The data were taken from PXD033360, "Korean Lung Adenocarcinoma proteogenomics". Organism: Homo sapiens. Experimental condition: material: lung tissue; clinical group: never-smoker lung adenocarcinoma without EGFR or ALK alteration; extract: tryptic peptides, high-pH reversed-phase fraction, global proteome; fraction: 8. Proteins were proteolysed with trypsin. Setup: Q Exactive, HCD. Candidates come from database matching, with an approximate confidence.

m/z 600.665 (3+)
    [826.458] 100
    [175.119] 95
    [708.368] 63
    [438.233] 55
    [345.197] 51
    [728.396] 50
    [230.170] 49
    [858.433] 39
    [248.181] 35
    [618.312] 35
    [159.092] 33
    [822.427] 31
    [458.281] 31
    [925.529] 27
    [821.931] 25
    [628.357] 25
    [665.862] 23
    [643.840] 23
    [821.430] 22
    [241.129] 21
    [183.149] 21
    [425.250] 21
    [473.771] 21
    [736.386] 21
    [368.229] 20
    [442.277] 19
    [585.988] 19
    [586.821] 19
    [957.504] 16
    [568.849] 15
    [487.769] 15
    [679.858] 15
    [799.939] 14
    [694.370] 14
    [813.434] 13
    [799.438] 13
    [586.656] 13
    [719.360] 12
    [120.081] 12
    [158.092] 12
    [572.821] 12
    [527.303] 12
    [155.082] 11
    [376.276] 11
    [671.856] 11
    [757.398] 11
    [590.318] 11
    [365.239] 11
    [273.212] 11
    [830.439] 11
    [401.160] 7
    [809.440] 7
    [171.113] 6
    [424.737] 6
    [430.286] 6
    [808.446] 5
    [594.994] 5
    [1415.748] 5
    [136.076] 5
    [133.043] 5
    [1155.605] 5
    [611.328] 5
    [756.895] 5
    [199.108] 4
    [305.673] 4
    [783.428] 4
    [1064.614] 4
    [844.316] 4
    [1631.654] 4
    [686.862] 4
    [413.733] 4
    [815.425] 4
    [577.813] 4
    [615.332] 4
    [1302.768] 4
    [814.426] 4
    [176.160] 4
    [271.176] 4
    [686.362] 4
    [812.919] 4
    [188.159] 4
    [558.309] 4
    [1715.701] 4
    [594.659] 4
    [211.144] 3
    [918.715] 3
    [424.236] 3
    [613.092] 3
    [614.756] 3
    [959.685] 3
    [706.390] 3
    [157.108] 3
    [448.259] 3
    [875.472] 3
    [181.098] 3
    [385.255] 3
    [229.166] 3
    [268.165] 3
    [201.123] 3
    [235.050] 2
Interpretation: (tmt)-DLC(cam)TRVPTWGPLR
Assignment confidence: 99%
Competing matches: nothing close
Explained intensity: 64% | Cleavages seen: 11 of 12 | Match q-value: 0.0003 | Source protein: Interleukin enhancer-binding factor 3 (ILF3, Q12906) | Measured neutral mass: 1798.973 Da
Assignments:
m/z 133.043: Imm-C(cam)
m/z 155.082: internal GP
m/z 157.108: y1-H2O
m/z 158.092: y1-NH3
m/z 159.092: Imm-W
m/z 171.113: internal PT-CO
m/z 175.119: y1
m/z 181.098: internal PT-H2O
m/z 183.149: internal PL-CO
m/z 199.108: internal PT
m/z 211.144: internal PL
m/z 230.170: whole tag
m/z 268.165: internal GPL
m/z 271.176: y2-NH3
m/z 345.197: b1
m/z 368.229: y3-NH3
m/z 385.255: y3
m/z 413.733: y7++
m/z 425.250: y4-NH3
m/z 430.286: a2
m/z 438.233: b5++
m/z 442.277: y4
m/z 458.281: b2
m/z 487.769: b6++
m/z 577.813: b8-H2O++
m/z 586.821: b8++
m/z 590.318: a3
m/z 594.659: precursor-H2O+++
m/z 594.994: precursor-NH3+++
m/z 611.328: y5-NH3
m/z 618.312: b3
m/z 628.357: y5
m/z 671.856: y11++
m/z 679.858: b9++
m/z 708.368: b10++
m/z 719.360: b4
m/z 728.396: y12++
m/z 756.895: b11++
m/z 808.446: y7-H2O
m/z 813.434: b12++
m/z 826.458: y7
m/z 858.433: b5-NH3
m/z 925.529: y8
m/z 957.504: b6-NH3
m/z 1155.605: b8-NH3